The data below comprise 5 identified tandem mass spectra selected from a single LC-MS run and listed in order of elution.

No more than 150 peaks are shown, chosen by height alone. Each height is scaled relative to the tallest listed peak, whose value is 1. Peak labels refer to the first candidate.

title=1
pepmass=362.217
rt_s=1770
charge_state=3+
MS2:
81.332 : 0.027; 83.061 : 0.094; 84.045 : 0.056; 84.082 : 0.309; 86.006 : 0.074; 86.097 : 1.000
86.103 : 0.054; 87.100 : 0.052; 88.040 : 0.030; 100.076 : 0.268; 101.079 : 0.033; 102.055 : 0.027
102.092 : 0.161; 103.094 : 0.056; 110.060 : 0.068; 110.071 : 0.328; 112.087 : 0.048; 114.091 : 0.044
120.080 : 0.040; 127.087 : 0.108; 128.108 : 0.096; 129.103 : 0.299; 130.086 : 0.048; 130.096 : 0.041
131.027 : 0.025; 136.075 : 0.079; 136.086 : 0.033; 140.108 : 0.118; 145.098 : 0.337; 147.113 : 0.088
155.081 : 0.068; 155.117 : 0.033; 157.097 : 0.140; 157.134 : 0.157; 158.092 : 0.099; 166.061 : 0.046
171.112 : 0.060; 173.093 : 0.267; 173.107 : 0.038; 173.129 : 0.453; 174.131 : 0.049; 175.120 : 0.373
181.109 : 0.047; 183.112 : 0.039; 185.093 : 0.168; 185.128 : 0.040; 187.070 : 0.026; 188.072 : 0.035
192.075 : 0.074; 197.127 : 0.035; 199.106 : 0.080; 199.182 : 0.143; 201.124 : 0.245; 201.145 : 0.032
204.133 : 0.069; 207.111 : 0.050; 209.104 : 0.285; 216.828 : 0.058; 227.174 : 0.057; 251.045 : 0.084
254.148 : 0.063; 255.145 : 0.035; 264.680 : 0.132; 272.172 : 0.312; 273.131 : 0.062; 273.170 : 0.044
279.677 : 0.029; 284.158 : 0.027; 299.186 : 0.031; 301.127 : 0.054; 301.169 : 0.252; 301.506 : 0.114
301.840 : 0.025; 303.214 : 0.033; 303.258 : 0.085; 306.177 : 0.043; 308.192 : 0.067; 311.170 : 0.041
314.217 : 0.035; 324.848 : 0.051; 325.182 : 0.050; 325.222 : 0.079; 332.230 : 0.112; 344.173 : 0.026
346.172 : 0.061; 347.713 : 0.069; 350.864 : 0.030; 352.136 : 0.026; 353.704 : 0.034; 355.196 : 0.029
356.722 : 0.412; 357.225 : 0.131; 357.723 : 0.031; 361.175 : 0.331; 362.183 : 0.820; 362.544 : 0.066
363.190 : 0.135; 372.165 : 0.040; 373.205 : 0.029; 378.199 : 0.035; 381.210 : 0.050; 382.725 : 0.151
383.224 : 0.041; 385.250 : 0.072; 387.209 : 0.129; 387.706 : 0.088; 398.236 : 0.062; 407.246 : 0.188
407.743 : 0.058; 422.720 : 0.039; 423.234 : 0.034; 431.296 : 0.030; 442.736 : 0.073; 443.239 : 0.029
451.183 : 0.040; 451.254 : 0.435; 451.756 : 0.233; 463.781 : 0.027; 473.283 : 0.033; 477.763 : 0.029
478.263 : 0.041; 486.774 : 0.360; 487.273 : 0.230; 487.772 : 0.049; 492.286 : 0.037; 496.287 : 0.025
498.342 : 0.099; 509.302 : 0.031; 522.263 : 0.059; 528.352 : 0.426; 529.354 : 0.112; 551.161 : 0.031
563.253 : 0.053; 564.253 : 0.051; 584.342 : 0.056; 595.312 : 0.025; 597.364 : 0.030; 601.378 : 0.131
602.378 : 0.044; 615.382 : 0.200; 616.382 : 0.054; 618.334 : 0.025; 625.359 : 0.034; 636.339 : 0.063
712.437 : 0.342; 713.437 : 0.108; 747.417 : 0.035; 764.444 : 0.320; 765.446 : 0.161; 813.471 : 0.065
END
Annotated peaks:
| m/z | ion |
|---|---|
| 147.113 | y1 +K |
| 204.133 | y2 +G |
| 332.230 | y3 +K |
| 431.296 | y4 +V |
| 528.352 | y5 +P |
| 264.680 | y5 2+ |
| 615.382 | y6 +S |
| 308.192 | y6 2+ |
| 712.437 | y7 +P |
| 356.722 | y7 2+ |
| 407.246 | y8 2+ +T |
| 173.093 | b2 +AT |
| 373.205 | b4 +VT |
| 129.103 | y1-H2O |
| 130.086 | y1-NH3 |
| 314.217 | y3-H2O |
| 347.713 | y7-H2O 2+ |
| 155.081 | b2-H2O |
| 254.148 | b3-H2O |
| 355.196 | b4-H2O |
| 636.339 | b7-H2O |
| 145.098 | a2 |
| 325.222 | internal PVK |
| 84.082 | imm. K-NH3 |
| 357.225 | y7 2+ iso1 |
| 407.743 | y8 2+ iso1 |
| 529.354 | y5 iso1 |
| 616.382 | y6 iso1 |
| 713.437 | y7 iso1 |
Plausible peptides:
1. ATVTPSPVKGK (confident)
Modified residues: none | Calculated mass: 1083.6288 Da | Explained intensity: 25% | Backbone bonds with an ion: 9 of 10 | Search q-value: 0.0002 | Neutral mass: 1083.629 Da

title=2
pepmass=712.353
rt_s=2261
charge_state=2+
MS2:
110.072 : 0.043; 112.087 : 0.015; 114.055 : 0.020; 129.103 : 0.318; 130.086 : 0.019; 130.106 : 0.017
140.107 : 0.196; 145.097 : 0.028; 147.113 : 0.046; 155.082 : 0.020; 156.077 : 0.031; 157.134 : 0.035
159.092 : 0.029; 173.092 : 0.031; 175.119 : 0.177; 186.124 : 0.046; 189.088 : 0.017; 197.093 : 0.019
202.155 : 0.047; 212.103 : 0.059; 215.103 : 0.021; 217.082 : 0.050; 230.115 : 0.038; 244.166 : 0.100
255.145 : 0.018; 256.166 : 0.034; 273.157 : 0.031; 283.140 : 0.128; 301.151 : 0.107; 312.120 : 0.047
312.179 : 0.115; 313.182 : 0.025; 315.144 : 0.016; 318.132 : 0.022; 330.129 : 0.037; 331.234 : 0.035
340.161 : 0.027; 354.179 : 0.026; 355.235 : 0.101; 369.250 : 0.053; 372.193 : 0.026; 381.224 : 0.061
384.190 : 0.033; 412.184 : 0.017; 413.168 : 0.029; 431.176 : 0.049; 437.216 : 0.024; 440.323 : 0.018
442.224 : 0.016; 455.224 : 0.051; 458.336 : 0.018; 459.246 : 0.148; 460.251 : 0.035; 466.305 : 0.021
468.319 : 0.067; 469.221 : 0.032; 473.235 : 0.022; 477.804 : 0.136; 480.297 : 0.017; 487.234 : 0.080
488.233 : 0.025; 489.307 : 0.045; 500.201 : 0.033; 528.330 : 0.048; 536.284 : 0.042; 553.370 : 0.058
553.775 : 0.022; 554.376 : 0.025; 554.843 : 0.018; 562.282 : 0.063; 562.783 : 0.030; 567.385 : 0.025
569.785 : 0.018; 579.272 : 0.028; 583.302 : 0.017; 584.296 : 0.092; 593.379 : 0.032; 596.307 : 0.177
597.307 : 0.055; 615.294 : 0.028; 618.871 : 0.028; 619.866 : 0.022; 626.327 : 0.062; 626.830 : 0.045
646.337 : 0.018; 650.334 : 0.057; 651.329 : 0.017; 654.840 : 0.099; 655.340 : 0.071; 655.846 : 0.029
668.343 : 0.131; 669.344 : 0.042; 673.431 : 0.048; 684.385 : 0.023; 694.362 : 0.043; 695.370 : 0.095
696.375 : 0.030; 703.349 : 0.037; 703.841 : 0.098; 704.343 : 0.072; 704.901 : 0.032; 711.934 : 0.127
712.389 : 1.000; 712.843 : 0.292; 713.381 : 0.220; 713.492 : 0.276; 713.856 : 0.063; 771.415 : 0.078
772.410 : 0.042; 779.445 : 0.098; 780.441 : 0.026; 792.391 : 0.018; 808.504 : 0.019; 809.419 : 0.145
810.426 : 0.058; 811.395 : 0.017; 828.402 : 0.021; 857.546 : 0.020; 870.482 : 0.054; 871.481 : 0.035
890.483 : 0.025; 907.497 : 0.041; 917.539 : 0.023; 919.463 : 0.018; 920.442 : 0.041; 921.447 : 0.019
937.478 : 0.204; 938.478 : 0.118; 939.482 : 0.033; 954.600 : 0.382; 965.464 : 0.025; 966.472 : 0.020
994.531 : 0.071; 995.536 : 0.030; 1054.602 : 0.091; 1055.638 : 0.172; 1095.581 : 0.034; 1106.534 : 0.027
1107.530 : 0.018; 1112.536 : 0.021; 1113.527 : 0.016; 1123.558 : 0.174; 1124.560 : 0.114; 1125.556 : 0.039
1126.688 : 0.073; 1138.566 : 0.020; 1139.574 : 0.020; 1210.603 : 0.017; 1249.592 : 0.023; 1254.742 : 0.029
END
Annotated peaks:
| m/z | ion |
|---|---|
| 175.119 | y1 +R |
| 312.179 | y2 +H |
| 459.246 | y3 +F |
| 596.307 | y4 +H |
| 695.370 | y5 +V |
| 809.419 | y6 +N |
| 937.478 | y7 +Q |
| 1123.558 | y8 +W |
| 562.282 | y8 2+ |
| 626.327 | y9 2+ +K |
| 654.840 | y10 2+ +G |
| 301.151 | b3 +DGK |
| 487.234 | b4 +W |
| 615.294 | b5 +Q |
| 828.402 | b7 +NV |
| 965.464 | b8 +H |
| 1112.536 | b9 +F |
| 1249.592 | b10 +H |
| 442.224 | y3-NH3 |
| 792.391 | y6-NH3 |
| 920.442 | y7-NH3 |
| 1106.534 | y8-NH3 |
| 553.775 | y8-NH3 2+ |
| 283.140 | b3-H2O |
| 469.221 | b4-H2O |
| 273.157 | a3 |
| 703.349 | prec-H2O 2+ |
| 703.841 | prec-NH3 2+ |
| 110.072 | imm. H |
| 112.087 | imm. R-NH3 |
| 159.092 | imm. W |
| 313.182 | y2 iso1 |
| 460.251 | y3 iso1 |
| 488.233 | b4 iso1 |
| 562.783 | y8 2+ iso1 |
| 597.307 | y4 iso1 |
| 626.830 | y9 2+ iso1 |
| 655.340 | y10 2+ iso1 |
| 655.846 | y10 2+ iso2 |
| 696.375 | y5 iso1 |
| 704.343 | prec-NH3 2+ iso1 |
| 810.426 | y6 iso1 |
| 921.447 | y7-NH3 iso1 |
| 938.478 | y7 iso1 |
| 939.482 | y7 iso2 |
| 966.472 | b8 iso1 |
| 1107.530 | y8-NH3 iso1 |
| 1124.560 | y8 iso1 |
| 1125.556 | y8 iso2 |
Plausible peptides:
1. DGKWQNVHFHR (confident)
Modified residues: none | Calculated mass: 1422.6905 Da | Explained intensity: 32% | Backbone bonds with an ion: 10 of 10 | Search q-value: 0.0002 | Neutral mass: 1422.691 Da

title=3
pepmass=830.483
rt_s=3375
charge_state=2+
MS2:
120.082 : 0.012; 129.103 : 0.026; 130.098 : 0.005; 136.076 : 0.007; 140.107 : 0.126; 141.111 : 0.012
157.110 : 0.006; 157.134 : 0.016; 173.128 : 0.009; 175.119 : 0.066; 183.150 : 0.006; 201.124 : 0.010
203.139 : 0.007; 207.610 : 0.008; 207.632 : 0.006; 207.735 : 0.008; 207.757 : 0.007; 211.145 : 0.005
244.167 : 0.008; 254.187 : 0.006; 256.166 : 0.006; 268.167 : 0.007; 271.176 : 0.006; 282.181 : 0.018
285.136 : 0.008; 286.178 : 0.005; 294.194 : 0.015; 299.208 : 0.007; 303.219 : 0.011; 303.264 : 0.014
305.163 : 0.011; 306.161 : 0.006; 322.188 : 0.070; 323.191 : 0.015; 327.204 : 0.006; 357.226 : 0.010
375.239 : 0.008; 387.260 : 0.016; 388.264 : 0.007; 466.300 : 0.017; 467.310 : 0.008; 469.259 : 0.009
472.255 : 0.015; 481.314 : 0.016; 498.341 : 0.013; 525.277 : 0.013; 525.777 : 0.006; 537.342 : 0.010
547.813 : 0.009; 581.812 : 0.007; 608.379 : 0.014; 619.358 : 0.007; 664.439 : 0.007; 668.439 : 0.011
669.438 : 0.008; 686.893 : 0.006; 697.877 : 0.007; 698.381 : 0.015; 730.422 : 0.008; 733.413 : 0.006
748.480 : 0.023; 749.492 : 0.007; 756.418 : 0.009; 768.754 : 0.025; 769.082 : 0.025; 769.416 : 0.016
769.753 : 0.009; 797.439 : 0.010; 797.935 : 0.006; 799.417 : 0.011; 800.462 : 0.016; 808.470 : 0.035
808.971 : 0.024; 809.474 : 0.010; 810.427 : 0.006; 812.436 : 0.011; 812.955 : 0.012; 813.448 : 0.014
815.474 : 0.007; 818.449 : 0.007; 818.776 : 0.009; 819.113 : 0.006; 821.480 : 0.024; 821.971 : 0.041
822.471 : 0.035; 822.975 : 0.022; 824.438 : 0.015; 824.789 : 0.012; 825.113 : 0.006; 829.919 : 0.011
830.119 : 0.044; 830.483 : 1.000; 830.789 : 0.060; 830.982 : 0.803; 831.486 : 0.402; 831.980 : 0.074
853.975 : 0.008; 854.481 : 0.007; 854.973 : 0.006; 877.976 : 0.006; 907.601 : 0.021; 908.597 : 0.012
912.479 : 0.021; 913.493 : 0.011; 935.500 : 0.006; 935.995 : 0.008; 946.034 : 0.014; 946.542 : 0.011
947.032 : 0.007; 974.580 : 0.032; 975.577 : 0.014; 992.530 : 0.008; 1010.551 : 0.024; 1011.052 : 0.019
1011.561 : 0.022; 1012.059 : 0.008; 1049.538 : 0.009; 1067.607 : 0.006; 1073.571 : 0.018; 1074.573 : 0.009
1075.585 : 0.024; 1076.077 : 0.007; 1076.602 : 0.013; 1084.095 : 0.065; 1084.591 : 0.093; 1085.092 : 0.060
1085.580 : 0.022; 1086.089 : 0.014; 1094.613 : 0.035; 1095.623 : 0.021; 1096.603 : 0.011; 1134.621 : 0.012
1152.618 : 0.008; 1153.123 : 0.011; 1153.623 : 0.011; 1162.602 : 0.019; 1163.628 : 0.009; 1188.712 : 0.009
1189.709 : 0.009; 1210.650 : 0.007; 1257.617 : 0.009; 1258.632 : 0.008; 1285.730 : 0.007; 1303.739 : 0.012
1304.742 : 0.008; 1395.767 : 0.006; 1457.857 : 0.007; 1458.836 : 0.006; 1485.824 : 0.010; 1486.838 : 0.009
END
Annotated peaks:
| m/z | ion |
|---|---|
| 175.119 | y1 +R |
| 498.341 | y4 +PLL |
| 748.480 | y6 +HL |
| 974.580 | y8 +PE |
| 1188.712 | y10 +LT |
| 1303.739 | y11 +D |
| 730.422 | y12 2+ +R |
| 201.124 | b2 +SL |
| 357.226 | b3 +R |
| 472.255 | b4 +D |
| 912.479 | b8 |
| 1049.538 | b9 +H |
| 525.277 | b9 2+ |
| 581.812 | b10 2+ +L |
| 157.110 | y1-H2O |
| 271.176 | y2-NH3 |
| 481.314 | y4-NH3 |
| 1285.730 | y11-H2O |
| 173.128 | a2 |
| 821.480 | prec-H2O 2+ |
| 821.971 | prec-NH3 2+ |
| 830.483 | prec 2+ |
| 525.777 | b9 2+ iso1 |
| 822.471 | prec-NH3 2+ iso1 |
| 822.975 | prec-NH3 2+ iso2 |
| 830.982 | prec 2+ iso1 |
| 831.486 | prec 2+ iso2 |
| 831.980 | prec 2+ iso3 |
| 975.577 | y8 iso1 |
| 1189.709 | y10 iso1 |
| 1304.742 | y11 iso1 |
Plausible peptides:
1. SLRDLTPEHLPLLR (confident)
Modified residues: none | Calculated mass: 1658.9468 Da | Explained intensity: 61% | Backbone bonds with an ion: 8 of 13 | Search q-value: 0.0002 | Neutral mass: 1658.951 Da

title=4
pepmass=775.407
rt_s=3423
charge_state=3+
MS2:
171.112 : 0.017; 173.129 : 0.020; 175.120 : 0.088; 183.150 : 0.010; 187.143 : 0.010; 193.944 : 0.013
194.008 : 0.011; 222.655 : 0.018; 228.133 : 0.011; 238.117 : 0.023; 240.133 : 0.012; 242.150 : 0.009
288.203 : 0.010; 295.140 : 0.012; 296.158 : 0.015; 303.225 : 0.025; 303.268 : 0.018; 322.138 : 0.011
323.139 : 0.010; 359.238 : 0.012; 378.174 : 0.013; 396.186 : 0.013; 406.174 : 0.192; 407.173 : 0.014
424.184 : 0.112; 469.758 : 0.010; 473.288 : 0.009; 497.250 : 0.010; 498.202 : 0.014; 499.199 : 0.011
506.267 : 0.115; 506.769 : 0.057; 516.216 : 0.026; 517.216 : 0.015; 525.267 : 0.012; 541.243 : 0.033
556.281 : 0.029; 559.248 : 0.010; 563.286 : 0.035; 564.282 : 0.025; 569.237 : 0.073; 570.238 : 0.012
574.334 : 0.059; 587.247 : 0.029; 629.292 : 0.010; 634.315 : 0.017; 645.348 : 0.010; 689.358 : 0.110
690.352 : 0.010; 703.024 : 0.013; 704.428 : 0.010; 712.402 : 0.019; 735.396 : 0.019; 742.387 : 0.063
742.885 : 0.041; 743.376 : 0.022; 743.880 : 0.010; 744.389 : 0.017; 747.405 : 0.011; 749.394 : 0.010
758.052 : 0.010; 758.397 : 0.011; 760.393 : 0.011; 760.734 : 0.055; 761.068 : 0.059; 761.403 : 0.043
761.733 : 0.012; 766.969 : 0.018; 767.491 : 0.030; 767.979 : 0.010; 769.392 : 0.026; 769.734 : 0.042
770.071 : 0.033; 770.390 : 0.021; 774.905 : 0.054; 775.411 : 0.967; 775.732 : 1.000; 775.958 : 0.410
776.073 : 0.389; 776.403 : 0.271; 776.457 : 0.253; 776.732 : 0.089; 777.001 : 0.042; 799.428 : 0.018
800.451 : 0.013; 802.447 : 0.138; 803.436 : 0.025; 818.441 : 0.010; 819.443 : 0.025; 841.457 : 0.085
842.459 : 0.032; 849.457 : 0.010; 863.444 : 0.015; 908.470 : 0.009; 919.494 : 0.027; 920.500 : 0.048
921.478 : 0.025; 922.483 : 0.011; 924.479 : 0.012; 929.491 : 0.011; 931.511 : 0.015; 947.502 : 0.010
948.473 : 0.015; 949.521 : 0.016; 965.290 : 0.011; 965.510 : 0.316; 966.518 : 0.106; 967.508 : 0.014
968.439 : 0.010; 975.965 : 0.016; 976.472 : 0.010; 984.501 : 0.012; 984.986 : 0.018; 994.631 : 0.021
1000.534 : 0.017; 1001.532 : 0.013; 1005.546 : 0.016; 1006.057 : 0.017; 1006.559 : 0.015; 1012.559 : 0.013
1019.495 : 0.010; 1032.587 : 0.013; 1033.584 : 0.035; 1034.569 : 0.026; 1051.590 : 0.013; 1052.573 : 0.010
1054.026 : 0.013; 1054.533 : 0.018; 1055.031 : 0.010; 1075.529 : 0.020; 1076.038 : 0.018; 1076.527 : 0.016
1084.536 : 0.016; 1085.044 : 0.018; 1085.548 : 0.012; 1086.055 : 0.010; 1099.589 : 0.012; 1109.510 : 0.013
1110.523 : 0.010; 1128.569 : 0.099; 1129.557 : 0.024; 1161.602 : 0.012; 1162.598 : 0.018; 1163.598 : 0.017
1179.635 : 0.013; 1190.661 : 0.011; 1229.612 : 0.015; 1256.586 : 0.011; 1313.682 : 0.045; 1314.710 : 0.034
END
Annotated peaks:
| m/z | ion |
|---|---|
| 175.120 | y1 +R |
| 222.655 | y3 2+ +LR |
| 924.479 | y7 |
| 506.267 | y8 2+ +S |
| 742.387 | y12 2+ |
| 863.444 | y14 2+ +LE |
| 984.501 | y16 2+ +QN |
| 712.402 | b6 |
| 841.457 | b7 +E |
| 469.758 | b8 2+ +P |
| 1051.590 | b9 +L |
| 1313.682 | b11 +FD |
| 1075.529 | b18 2+ |
| 744.389 | y6-NH3 |
| 497.250 | y8-H2O 2+ |
| 1109.510 | y9-NH3 |
| 1256.586 | y10-NH3 |
| 975.965 | y16-NH3 2+ |
| 1054.026 | y17-NH3 2+ |
| 920.500 | b8-H2O |
| 921.478 | b8-NH3 |
| 1033.584 | b9-H2O |
| 1034.569 | b9-NH3 |
| 173.129 | a2 |
| 769.392 | prec-H2O 3+ |
| 769.734 | prec-NH3 3+ |
| 1162.598 | prec 2+ |
| 506.769 | y8 2+ iso1 |
| 742.885 | y12 2+ iso1 |
| 770.071 | prec-NH3 3+ iso1 |
| 842.459 | b7 iso1 |
| 922.483 | b8-NH3 iso1 |
| 976.472 | y16-NH3 2+ iso1 |
| 1054.533 | y17-NH3 2+ iso1 |
| 1055.031 | y17-NH3 2+ iso2 |
| 1076.038 | b18 2+ iso1 |
| 1110.523 | y9-NH3 iso1 |
Plausible peptides:
1. TVRQNLEPLFDSYTSELRR (confident)
Modified residues: none | Calculated mass: 2323.1921 Da | Explained intensity: 15% | Backbone bonds with an ion: 10 of 18 | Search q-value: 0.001 | Neutral mass: 2323.199 Da

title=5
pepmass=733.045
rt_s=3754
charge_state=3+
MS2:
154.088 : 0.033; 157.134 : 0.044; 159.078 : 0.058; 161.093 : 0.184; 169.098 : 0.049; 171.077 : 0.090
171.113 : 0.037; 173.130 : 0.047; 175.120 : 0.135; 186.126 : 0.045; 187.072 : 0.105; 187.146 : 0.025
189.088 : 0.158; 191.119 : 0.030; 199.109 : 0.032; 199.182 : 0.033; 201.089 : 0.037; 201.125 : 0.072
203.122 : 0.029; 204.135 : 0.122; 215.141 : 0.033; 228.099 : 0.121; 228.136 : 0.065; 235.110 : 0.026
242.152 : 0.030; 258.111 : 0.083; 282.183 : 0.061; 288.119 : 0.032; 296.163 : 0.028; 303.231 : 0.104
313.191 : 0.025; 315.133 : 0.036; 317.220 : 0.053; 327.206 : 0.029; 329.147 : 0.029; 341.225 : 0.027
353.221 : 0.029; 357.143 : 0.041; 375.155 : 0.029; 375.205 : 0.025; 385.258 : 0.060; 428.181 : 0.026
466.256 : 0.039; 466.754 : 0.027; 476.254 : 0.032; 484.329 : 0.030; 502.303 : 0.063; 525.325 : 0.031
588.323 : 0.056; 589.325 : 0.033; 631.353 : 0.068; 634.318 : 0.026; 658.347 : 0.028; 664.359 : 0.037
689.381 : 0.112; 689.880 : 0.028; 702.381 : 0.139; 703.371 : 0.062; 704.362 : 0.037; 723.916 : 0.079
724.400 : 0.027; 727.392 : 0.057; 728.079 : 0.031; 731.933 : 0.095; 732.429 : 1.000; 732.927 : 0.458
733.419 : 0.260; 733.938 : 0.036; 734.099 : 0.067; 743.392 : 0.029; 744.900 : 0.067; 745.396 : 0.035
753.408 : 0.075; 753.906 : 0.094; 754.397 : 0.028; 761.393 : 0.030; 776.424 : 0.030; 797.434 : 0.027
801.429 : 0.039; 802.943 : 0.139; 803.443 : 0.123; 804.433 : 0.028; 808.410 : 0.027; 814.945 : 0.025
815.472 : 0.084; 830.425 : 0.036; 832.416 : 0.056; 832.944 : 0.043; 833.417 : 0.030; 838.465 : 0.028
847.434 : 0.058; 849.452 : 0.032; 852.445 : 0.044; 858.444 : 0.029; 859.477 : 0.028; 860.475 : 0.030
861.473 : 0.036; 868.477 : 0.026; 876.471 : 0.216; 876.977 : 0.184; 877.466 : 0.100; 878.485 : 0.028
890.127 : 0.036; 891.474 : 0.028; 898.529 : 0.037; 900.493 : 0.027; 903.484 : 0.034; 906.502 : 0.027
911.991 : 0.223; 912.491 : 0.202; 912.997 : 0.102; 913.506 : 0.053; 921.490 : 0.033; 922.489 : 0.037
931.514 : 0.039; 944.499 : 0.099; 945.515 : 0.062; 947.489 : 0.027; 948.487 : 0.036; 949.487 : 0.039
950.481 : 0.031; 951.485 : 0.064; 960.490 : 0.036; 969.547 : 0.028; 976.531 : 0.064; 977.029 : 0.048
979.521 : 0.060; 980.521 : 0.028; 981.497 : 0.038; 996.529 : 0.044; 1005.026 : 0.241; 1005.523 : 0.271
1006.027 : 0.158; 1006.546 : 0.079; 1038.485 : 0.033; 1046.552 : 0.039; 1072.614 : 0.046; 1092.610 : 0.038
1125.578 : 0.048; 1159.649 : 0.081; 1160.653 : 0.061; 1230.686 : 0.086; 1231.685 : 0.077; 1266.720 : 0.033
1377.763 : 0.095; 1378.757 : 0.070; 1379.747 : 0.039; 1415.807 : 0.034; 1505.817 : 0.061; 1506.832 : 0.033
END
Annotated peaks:
| m/z | ion |
|---|---|
| 204.135 | y2 +GK |
| 317.220 | y3 +L |
| 502.303 | y5 +NA |
| 631.353 | y6 +E |
| 702.381 | y7 +A |
| 815.472 | y8 +I |
| 944.499 | y9 +E |
| 1072.614 | y10 +K |
| 1159.649 | y11 +S |
| 1230.686 | y12 +A |
| 1377.763 | y13 +F |
| 689.381 | y13 2+ |
| 1505.817 | y14 +Q |
| 753.408 | y14 2+ |
| 802.943 | y15 2+ +V |
| 876.471 | y16 2+ +F |
| 911.991 | y17 2+ +A |
| 976.531 | y18 2+ +E |
| 1005.026 | y19 2+ +G |
| 189.088 | b2 +ST |
| 375.155 | b4 +GE |
| 1038.485 | b10 |
| 186.126 | y2-H2O |
| 744.900 | y14-NH3 2+ |
| 903.484 | y17-NH3 2+ |
| 996.529 | y19-NH3 2+ |
| 1046.552 | y20-H2O 2+ |
| 171.077 | b2-H2O |
| 228.099 | b3-H2O |
| 357.143 | b4-H2O |
| 428.181 | b5-H2O |
| 161.093 | a2 |
| 159.078 | internal TG |
| 171.113 | internal LG |
| 187.072 | internal GE |
| 201.089 | internal EA |
| 228.136 | internal VQ |
| 242.152 | internal ALG |
| 258.111 | internal GEA |
| 315.133 | internal AEN |
| 375.205 | internal FVQ |
| 689.880 | y13 2+ iso1 |
| 745.396 | y14-NH3 2+ iso1 |
| 753.906 | y14 2+ iso1 |
| 803.443 | y15 2+ iso1 |
| 876.977 | y16 2+ iso1 |
| 912.491 | y17 2+ iso1 |
| 912.997 | y17 2+ iso2 |
| 913.506 | y17 2+ iso3 |
| 977.029 | y18 2+ iso1 |
| 1005.523 | y19 2+ iso1 |
| 1006.027 | y19 2+ iso2 |
| 1160.653 | y11 iso1 |
| 1231.685 | y12 iso1 |
| 1378.757 | y13 iso1 |
| 1506.832 | y14 iso1 |
Plausible peptides:
1. STGEAFVQFASKEIAENALGK (confident)
Modified residues: none | Calculated mass: 2196.1063 Da | Explained intensity: 48% | Backbone bonds with an ion: 17 of 20 | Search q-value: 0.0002 | Neutral mass: 2196.113 Da

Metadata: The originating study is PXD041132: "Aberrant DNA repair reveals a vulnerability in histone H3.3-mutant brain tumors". Origin (species): Homo sapiens. Experimental condition: strain: U2OS; material: cells (histone gel bands from total extract). Protease for the digest: trypsin. Spectra were recorded on Q Exactive HF using HCD fragmentation.